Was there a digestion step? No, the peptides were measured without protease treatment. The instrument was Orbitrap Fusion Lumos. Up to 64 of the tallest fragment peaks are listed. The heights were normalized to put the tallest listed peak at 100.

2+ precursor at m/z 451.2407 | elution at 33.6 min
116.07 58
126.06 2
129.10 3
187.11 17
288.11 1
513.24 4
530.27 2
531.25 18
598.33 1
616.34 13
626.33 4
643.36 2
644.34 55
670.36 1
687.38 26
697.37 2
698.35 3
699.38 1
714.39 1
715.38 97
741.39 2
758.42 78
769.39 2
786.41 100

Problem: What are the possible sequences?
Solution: RETGSIAAP
How sure: 99%

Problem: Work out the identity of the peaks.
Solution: y1 (116.07), y2 (187.11), b5 (531.25), b6 (644.34), b7 (715.38), b8 (786.41), b5-H2O (513.24), b6-H2O (626.33), b7-H2O (697.37), b7-NH3 (698.35), b8-NH3 (769.39), a6 (616.34), a7 (687.38), a8 (758.42)

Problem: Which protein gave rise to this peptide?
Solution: MBT domain-containing protein 1 (MBTD1, Q05BQ5), residues 471 to 479.

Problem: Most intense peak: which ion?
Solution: The signal at m/z 786.41 is annotated b8: the first 8 residues (RETGSIAA), charge 1+.

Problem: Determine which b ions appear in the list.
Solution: b5, b6, b7 and b8.

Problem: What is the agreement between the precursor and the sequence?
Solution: m/z (calc) = 451.2405; error = +0.4 ppm.